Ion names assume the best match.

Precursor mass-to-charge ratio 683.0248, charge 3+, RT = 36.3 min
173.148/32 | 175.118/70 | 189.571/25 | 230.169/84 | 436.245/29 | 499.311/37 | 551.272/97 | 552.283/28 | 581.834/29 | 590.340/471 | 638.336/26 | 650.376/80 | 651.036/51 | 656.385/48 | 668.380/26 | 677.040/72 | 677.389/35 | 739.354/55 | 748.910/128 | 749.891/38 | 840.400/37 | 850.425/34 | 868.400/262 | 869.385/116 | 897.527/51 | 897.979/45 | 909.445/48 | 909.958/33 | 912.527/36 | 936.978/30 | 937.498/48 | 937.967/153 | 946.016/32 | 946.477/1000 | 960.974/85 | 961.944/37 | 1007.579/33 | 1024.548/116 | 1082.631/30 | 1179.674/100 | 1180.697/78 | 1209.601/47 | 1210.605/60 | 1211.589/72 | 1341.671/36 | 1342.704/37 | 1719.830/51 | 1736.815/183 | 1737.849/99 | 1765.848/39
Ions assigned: {"175.118": "y1+", "1082.631": "y6+", "1179.674": "y7+", "590.340": "y7++", "748.910": "y10++", "436.245": "b1+", "551.272": "b2+", "739.354": "b4+", "868.400": "b5+", "936.978": "b11++", "581.834": "y7-NH3++", "840.400": "a5+", "677.040": "prec-H2O+++"}
Shortlist:
1. [TMTpro]-MDSTEPPYSQK[TMTpro]R 90%
Modified residues: a TMTpro tag on the N-terminus and a TMTpro tag on K11; Molecular formula: C76[13C]14H145N19[15N]4O28S; Precursor mass error: -8.6 ppm; Intensity explained: 31%; Backbone bonds with an ion: 6 of 11; Observed mass: 2046.053 Da; Stretches of unproven order: S3-T4, P7-K11

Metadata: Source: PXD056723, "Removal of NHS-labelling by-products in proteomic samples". Organisms in this study: Homo sapiens and Bos taurus. Recorded for this sample: strain: Expi293; material: cell line tryptic peptides; treatment: Tris quench. Cleavage enzyme: trypsin. Instrument and fragmentation method: Orbitrap Ascend, HCD.